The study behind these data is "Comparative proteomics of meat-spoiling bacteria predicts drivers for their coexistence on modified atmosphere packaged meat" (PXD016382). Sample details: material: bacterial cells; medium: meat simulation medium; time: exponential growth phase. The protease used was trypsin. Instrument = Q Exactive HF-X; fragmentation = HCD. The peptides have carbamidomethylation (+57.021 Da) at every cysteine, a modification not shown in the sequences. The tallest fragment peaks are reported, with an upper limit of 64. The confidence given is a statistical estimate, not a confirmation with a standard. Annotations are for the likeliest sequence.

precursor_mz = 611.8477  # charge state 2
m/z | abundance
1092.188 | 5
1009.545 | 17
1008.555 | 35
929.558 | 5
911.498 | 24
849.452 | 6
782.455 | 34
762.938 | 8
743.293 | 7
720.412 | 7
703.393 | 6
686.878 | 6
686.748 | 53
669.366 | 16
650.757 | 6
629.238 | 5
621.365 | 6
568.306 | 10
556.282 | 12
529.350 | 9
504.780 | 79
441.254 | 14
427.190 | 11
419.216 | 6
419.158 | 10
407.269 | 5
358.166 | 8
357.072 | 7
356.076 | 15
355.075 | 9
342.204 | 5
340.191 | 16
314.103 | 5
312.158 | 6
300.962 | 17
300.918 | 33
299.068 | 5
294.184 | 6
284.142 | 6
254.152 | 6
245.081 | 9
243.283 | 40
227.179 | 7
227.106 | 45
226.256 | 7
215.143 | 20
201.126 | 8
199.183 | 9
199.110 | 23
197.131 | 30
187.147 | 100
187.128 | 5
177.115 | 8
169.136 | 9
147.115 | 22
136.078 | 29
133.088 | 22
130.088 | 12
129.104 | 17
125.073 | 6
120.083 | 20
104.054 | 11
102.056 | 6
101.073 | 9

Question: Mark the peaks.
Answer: 102.056 imm E, 120.083 imm F, 129.104 y1-H2O, 130.088 y1-NH3, 147.115 y1, 187.147 a2, 197.131 b2-H2O, 199.110 internal-PE-CO, 199.183 internal-LI-CO, 215.143 b2, 227.106 internal-PE, 227.179 internal-LI, 294.184 y2, 340.191 internal-LPE, 342.204 internal-LID, 441.254 y3, 504.780 y8++, 556.282 y4, 568.306 internal-PELID, 669.366 y5, 782.455 y6, 911.498 y7, 1008.555 y8

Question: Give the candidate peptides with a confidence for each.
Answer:
* TLPELIDFFK, probability 99%

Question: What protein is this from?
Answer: DNA topoisomerase (CNY62_01530, A0A1D2LZI6, Brochothrix thermosphacta), residues 247 to 256; it is shared, with other genes numbering 1.

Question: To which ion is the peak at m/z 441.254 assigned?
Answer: The ion y3 accounts for m/z 441.254: the last 3 residues (FFK), charge 1+.

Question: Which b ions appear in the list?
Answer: b2.